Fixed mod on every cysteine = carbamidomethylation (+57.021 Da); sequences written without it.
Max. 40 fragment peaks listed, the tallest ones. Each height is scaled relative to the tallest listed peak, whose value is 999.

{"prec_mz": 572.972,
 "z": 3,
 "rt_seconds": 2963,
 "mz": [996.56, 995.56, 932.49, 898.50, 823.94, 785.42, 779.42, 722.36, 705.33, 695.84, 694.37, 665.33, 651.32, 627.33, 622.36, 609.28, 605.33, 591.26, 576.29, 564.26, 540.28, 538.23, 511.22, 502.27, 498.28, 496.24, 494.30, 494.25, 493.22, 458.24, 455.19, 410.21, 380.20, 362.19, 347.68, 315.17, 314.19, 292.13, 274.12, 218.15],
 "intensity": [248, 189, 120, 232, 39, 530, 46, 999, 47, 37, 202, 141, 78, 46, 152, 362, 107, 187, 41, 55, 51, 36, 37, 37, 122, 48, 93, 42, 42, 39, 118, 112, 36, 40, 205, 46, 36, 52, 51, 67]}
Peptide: AGAAHSNLPLYQYIAK
Confidence in the match: 0.90
Lower-ranked matches: none
PTMs: none | Chemical formula: C79H121N21O22 | Cleavages seen: 7 of 15 | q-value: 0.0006 | Neutral mass: 1715.894 Da | Order taken from the database: A1-N7, Y13-I14, A15-K16
Fragment assignments: 218.15 [y2] | 292.13 [YQ internal] | 315.17 [SNL internal] | 410.21 [b9++] | 455.19 [YQY internal] | 458.24 [b10-NH3++] | 494.30 [y4] | 498.28 [y8++] | 591.26 [b7-H2O] | 605.33 [y5-NH3] | 609.28 [b7] | 622.36 [y5] | 665.33 [PLYQY internal] | 694.37 [a8] | 705.33 [b8-NH3] | 722.36 [b8] | 785.42 [y6] | 898.50 [y7] | 932.49 [b10] | 995.56 [y8]

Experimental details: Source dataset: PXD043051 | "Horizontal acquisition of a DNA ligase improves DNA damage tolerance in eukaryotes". Taxonomy: Adineta vaga. Recorded for this sample: material: whole animal soluble protein extract. Enzymatic digestion was performed using trypsin. For these measurements the instrument was timsTOF Pro.